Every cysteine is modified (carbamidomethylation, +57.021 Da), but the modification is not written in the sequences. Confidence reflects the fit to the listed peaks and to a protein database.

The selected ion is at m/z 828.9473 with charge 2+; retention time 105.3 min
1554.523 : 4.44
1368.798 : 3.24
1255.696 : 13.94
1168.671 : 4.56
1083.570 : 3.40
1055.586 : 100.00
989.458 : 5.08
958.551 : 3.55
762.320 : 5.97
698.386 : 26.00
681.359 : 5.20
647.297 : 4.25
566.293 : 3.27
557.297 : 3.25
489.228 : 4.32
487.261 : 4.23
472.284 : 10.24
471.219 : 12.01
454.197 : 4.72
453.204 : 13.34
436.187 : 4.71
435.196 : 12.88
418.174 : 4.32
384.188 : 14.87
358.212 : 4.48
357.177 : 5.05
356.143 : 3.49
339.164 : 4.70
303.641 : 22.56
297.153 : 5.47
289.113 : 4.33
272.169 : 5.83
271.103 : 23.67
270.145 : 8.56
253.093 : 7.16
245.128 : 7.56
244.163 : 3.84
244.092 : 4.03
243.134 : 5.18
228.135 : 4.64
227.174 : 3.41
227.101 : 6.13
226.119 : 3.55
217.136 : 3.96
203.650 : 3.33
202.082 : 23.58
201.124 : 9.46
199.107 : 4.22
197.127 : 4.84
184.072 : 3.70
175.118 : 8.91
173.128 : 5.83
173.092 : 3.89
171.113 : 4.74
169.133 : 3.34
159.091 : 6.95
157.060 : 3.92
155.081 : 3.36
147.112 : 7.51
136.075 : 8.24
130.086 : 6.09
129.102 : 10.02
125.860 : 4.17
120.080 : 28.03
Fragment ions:
imm F	120.080
internal-PV-CO	169.133
internal-TP-CO	171.113
internal-SI-CO	173.128
y1+	175.118
b2-H2O+	184.072
internal-PV	197.127
internal-TP	199.107
internal-SI	201.124
b2+	202.082
internal-PE	227.101
internal-PF	245.128
b3-H2O+	271.103
b3+	289.113
internal-IPF	358.212
b4-H2O+	384.188
b5-H2O+	471.219
y4+	472.284
b5+	489.228
b7-H2O+	681.359
y6+	698.386
y9+	1055.586
y10+	1168.671
y11+	1255.696
y12+	1368.798
Proposed peptide: NSSISIPFIPETPVR
Reliability: confident
Modified residues: none
Chemical formula: C75H121N19O23
Monoisotopic mass: 1655.8883 Da
Matched intensity: 60%
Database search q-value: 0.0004
From protein: Abnormal spindle-like microcephaly-associated protein (ASPM, Q8IZT6)
Measured neutral mass: 1655.880 Da

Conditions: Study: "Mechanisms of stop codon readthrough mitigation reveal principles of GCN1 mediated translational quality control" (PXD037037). Species in the dataset: Caenorhabditis elegans and Homo sapiens. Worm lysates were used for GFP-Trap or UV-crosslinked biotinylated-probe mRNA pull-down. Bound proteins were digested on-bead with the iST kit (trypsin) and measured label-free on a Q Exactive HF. Proteins were cut into peptides with trypsin. Instrument: Q Exactive HF (fragmentation by HCD).